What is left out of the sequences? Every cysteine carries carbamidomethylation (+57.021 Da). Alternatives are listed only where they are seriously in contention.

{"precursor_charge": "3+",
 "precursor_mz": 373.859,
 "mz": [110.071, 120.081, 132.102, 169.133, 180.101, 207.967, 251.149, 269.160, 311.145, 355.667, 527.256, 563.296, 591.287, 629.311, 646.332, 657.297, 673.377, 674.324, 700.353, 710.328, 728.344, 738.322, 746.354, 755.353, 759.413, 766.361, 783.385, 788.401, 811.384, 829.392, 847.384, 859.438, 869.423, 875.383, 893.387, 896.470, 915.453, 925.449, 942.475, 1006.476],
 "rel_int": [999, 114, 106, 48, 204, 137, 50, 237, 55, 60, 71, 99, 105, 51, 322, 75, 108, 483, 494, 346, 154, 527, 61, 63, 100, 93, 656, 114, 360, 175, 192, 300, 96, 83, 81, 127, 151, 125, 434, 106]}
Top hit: IM(+15.99)ADRTFHL - very strong
Calculated mass: 1118.5543 Da
Bond coverage: 6 of 8
Source protein: Unconventional myosin-X (MYO10, Q9HD67)
Protein positions: 1282-1290
Stretches of unproven order: R5-F7
Identified fragments: imm H = 110.071; imm F = 120.081; y1 = 132.102; y2-18 = 251.149; y2 = 269.160; y5 = 673.377; y6 = 788.401; y7 = 859.438; y8-64 = 942.475; y8 = 1006.476

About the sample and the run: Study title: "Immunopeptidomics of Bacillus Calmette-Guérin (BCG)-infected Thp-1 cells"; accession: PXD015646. The study looks for mycobacterial peptides presented by HLA molecules on THP-1 macrophages infected with BCG, to find new tuberculosis vaccine antigens. HLA class I (W6/32) peptides were eluted from infected cells under several conditions (live or heat-killed BCG, with or without IFN-gamma plus anti-IL10, harvested at 1 or 7 days). Each sample was split into two HPLC fraction pools. Sample conditions: organism: Homo sapiens infected with Mycobacterium bovis BCG; strain: THP-1; material: macrophage-like cells (PMA-differentiated); treatment: infection with BCG-GFP; extract: HLA class I-bound peptides (W6/32 immunoprecipitation); fraction: pooled even HPLC fractions. Protease treatment was omitted before the peptides were measured. The mass spectrometer used for acquisition was Orbitrap Fusion Lumos.